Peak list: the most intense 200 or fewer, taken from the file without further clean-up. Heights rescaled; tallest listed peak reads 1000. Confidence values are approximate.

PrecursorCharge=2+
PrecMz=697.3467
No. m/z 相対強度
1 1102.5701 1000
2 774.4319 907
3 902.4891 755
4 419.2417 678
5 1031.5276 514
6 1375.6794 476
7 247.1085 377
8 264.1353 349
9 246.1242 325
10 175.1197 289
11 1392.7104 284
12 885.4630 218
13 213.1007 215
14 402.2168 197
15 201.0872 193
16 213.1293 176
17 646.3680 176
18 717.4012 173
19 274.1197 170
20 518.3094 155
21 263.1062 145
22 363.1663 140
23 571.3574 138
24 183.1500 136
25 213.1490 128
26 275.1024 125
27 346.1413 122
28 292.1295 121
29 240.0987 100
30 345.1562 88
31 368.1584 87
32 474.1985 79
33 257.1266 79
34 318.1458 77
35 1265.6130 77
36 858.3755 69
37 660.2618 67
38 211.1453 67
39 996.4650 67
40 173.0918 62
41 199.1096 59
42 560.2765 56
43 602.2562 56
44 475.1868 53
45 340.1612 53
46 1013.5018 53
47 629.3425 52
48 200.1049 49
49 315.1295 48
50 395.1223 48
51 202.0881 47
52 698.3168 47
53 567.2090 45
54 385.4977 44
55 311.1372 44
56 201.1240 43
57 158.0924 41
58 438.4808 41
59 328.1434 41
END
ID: QYAEQGAQVPFR (0.99)
Modifications: none
Chemical formula: C62H92N18O19
Precursor mass error: +0.2 ppm
Organism: Homo sapiens
Assignments:
* 158.0924 = y1-NH3
* 173.0918 = AE-CO internal
* 175.1197 = y1
* 200.1049 = AQ internal
* 201.0872 = AE internal
* 202.0881 = AE internal 13C
* 257.1266 = QGA internal
* 264.1353 = a2
* 274.1197 = b2-H2O
* 275.1024 = b2-NH3
* 292.1295 = b2
* 315.1295 = EQG internal
* 345.1562 = b3-H2O
* 346.1413 = b3-NH3
* 363.1663 = b3
* 402.2168 = y3-NH3
* 419.2417 = y3
* 474.1985 = b4-H2O
* 475.1868 = b4-NH3
* 518.3094 = y4
* 602.2562 = b5-H2O
* 629.3425 = y5-NH3
* 646.3680 = y5
* 660.2618 = b6-NH3
* 717.4012 = y6
* 774.4319 = y7
* 858.3755 = b8-H2O
* 885.4630 = y8-NH3
* 902.4891 = y8
* 1031.5276 = y9
* 1102.5701 = y10
* 1265.6130 = y11

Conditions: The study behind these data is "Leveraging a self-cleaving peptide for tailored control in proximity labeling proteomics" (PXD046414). The material is from Homo sapiens. Sample details: material: cells; extract: streptavidin pull-down of biotinylated proteins. Peptides were produced with trypsin as the protease. The spectra were recorded on Q Exactive HF. Fragments with a clear isotope pattern were recalculated as singly charged ions.